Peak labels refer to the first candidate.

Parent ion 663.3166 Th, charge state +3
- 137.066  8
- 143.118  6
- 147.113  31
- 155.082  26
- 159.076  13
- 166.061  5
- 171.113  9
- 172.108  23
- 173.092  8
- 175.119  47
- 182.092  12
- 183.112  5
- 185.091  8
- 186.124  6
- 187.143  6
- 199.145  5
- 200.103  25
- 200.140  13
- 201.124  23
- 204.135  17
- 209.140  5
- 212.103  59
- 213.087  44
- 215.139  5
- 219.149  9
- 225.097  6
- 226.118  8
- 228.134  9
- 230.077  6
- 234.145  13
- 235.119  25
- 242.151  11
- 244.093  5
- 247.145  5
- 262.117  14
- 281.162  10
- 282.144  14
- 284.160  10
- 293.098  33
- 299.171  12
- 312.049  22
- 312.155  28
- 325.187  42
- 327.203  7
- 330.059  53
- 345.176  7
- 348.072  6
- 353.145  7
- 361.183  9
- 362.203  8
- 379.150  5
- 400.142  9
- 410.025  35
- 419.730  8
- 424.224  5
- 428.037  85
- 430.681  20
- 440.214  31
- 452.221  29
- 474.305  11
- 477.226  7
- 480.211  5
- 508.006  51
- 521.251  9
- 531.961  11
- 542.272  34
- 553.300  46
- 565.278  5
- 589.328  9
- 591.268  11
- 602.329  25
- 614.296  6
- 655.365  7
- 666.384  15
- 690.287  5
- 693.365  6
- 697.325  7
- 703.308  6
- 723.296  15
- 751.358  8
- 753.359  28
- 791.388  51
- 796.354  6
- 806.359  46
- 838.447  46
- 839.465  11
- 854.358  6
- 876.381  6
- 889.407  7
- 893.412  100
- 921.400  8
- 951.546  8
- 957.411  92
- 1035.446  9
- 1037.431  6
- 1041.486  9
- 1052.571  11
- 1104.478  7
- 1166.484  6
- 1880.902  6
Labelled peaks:
147.113	y1
172.108	a2
182.092	b2-H2O
186.124	y2-H2O
200.103	b2
204.135	y2
281.162	b3-H2O
282.144	b3-NH3
299.171	b3
325.187	internal PNL
353.145	y6-H2O^2
430.681	y7^2
480.211	y4
542.272	b5-H2O
723.296	y6
753.359	b7-H2O
796.354	y7-CH4SO
893.412	y8-CH4SO
957.411	y8
1104.478	y9
Plausible peptides:
#1 QAVFNPNLFPHENM[+15.9949]EGK 99%
PTMs: oxidation on M14; Theoretical neutral mass: 1986.9258 Da; Explained intensity: 28%; Bond coverage: 9 of 16; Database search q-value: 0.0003; Precursor neutral mass: 1986.928 Da; Residues whose order the peaks leave open: Q1-A2, F4-L8, E12-N13, M14-E15

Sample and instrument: Runs appear to be phosphoproteomic analyses (HAMMOC phosphopeptide enrichment) of Klebsiella pneumoniae and a magA-related sample. The protease here was trypsin.